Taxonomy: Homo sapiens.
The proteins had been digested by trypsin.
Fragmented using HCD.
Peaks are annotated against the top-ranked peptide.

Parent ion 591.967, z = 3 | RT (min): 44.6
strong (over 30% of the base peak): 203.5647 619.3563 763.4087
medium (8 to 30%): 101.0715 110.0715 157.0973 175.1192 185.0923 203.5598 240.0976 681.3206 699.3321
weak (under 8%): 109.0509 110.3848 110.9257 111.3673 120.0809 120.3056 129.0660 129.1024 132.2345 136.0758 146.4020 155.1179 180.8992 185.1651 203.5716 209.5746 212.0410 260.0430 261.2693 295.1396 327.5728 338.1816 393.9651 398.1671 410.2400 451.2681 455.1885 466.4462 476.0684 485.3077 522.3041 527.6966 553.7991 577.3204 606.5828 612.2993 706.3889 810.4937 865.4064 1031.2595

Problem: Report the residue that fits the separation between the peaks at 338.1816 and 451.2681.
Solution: The match is leucine or isoleucine (L/I): gap 113.0865, residue mass 113.0841.

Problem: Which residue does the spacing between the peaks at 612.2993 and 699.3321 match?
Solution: Peak-to-peak difference 87.0328; matches serine (S), residue mass 87.0320.

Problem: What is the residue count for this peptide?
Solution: Its length is 17 residues.

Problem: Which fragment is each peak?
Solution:
175.1192 y1+ +R
338.1816 y2+ +Y
451.2681 y3+ +L
522.3041 y4+ +A
619.3563 y5+ +P
706.3889 y6+ +S
763.4087 y7+ +G
185.0923 b2+ +SP
612.2993 b6+
699.3321 b7+ +S
681.3206 b7-H2O+
865.4064 b9-H2O+
157.0973 a2+
410.2400 internal-PLAQ
101.0715 imm(Q)
136.0758 imm(Y)

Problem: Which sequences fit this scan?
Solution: SPLAQDSPSQGSPALYR [very strong, 99%]

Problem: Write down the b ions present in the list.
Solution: b2, b6 and b7.

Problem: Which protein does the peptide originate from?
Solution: Cell division cycle-associated protein 2 (CDCA2, Q69YH5), residues 120 to 136.

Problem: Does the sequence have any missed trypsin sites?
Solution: No, none.

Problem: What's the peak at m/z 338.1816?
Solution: The peak at m/z 338.1816 belongs to y2+, i.e. the last 2 residues (YR), charge 1+.